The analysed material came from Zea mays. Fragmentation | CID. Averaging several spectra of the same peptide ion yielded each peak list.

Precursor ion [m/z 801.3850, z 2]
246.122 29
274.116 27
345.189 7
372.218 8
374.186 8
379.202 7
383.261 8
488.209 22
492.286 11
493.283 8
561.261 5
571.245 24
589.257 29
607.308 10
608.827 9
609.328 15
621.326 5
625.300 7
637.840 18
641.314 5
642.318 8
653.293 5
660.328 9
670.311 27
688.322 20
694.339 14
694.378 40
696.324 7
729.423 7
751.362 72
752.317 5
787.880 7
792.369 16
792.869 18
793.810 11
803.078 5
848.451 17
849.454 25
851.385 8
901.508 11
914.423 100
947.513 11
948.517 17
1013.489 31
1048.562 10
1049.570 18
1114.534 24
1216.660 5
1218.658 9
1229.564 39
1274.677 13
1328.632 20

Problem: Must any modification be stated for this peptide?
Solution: Yes, modified as follows: carbamidomethylation on C1.

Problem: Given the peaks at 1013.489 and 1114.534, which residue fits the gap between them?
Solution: For a gap of 101.045, the match is threonine (T), with residue mass 101.048.

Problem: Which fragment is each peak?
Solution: 379.202 [y3]; 492.286 [y4]; 607.308 [y5]; 694.339 [y6]; 751.362 [y7]; 914.423 [y8]; 1013.489 [y9]; 1114.534 [y10]; 1229.564 [y11]; 1328.632 [y12]; 274.116 [b2]; 488.209 [b4]; 589.257 [b5]; 688.322 [b6]; 851.385 [b7]; 571.245 [b5-18]; 670.311 [b6-18]; 246.122 [a2]; 345.189 [a3]; 561.261 [a5]; 660.328 [a6]; 792.369 [parent-18^2+]; 792.869 [parent-17^2+]; 493.283 [y4 M+1]

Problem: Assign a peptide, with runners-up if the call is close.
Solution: C(+57.02)LVDTVYGSDLGFR
Match confidence: almost certain

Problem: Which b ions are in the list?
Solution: b2, b4, b5, b6 and b7.

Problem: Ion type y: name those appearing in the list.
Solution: y3, y4, y5, y6, y7, y8, y9, y10, y11 and y12.

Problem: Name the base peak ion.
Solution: At m/z 914.423 the ion is y8, which denotes the last 8 residues (YGSDLGFR), charge 1+.

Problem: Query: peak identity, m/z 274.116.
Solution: mz=274.116; ion=b2; description=the first 2 residues (CL), charge 1+